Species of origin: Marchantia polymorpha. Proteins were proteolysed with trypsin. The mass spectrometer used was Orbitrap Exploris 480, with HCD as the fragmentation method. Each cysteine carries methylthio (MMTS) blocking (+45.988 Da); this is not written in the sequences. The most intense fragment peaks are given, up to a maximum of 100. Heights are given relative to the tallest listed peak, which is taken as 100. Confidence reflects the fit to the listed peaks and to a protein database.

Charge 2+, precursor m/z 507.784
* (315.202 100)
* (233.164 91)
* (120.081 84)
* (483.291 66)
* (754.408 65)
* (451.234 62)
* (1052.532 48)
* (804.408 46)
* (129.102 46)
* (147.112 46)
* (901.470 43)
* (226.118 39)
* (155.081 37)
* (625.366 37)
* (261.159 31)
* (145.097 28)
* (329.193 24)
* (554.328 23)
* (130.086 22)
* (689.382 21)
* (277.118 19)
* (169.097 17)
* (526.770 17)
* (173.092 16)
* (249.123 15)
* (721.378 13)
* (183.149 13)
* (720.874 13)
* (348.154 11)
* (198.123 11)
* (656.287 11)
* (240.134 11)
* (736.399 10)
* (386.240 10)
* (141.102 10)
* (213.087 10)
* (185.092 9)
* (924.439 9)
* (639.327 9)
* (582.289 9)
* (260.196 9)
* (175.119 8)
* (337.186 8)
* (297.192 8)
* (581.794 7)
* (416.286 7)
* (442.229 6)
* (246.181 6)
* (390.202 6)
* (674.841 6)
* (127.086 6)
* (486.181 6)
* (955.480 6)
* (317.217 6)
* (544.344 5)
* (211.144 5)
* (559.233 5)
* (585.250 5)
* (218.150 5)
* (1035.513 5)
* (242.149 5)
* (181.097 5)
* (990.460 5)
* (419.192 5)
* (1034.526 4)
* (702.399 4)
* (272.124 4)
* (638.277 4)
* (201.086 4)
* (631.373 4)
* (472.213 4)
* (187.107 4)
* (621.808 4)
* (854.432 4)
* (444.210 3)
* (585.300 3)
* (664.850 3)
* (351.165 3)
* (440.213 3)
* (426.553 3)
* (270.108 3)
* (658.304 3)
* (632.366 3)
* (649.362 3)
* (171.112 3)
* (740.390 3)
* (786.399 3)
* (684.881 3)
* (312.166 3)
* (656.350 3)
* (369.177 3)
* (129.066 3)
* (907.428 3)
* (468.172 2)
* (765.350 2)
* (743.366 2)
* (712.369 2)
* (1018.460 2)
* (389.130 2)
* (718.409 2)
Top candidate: IFEAAPAPAK (prob. 0.99)
Molecular formula: C48H75N11O13; Calculated monoisotopic mass: 1013.5546 Da; Share of listed intensity explained: 56%; Bond coverage: 9 of 9; From protein: RNA helicase (AXG93_3253s1250, A0A176WPP0); Position in protein: 315-324; Taxon: Marchantia polymorpha; Residues whose order the peaks leave open: none
Assigned peaks: y3 (315.202), a2 (233.164), F immonium (120.081), y5 (483.291), y8 (754.408), y1-H2O (129.102), y1 (147.112), y9 (901.470), y7 (625.366), b2 (261.159), y6 (554.328), y1-NH3 (130.086), int FE (277.118), int AP (169.097), int EA-CO (173.092), int FE-CO (249.123), int FEA (348.154), int AAP (240.134), y8-H2O (736.399), y4 (386.240), int AP-CO (141.102), int APAP (337.186), y3-H2O (297.192), b3 (390.202), y2 (218.150), y5^2 (242.149), int FEAA (419.192), int EAA (272.124), int EA (201.086), int EAAP (369.177)
Probable co-eluting peptide: LPDGSEVAVK (2+), giving b2 (211.144), y2 (246.181), y3 (317.217), y4 (416.286), y7 (689.382), y8 (804.408)